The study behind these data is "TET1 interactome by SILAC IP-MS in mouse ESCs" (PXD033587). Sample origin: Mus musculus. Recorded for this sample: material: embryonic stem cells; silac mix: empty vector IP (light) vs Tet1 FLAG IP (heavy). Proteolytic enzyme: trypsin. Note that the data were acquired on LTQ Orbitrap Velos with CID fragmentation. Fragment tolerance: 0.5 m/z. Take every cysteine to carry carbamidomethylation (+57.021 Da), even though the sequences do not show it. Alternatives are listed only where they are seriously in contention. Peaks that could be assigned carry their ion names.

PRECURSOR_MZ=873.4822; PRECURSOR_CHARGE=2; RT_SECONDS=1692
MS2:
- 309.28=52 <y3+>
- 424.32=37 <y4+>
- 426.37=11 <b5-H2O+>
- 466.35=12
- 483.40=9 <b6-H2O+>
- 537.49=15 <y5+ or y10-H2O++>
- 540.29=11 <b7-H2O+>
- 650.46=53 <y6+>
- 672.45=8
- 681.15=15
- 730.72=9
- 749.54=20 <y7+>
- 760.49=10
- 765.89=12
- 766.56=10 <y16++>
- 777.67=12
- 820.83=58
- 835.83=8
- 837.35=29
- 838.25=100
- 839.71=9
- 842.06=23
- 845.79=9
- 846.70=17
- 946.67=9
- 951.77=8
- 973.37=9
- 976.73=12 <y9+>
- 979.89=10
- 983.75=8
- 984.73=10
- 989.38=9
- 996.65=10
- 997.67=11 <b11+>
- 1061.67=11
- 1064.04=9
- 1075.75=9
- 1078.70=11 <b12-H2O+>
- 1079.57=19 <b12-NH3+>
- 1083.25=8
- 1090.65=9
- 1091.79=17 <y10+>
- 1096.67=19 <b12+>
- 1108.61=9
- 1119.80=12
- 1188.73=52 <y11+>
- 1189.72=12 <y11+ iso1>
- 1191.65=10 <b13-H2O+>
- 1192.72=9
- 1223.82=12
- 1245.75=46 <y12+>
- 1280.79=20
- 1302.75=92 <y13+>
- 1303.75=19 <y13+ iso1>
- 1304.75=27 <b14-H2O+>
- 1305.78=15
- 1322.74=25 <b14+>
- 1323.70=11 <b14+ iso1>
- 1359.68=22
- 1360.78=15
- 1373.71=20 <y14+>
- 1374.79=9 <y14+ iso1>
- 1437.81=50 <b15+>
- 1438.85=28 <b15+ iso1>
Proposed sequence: TLASAGGPDNLVLLDPGK[Label:13C(6)15N(2)], probability 99%
Calculated mass: 1744.9451 Da
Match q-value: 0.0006
Protein: Alpha-adducin (Add1, Q9QYC0)
Species: Mus musculus
Order not fixed by the main ion series: T1-L2, A3-S4, N10-L11, P16-K18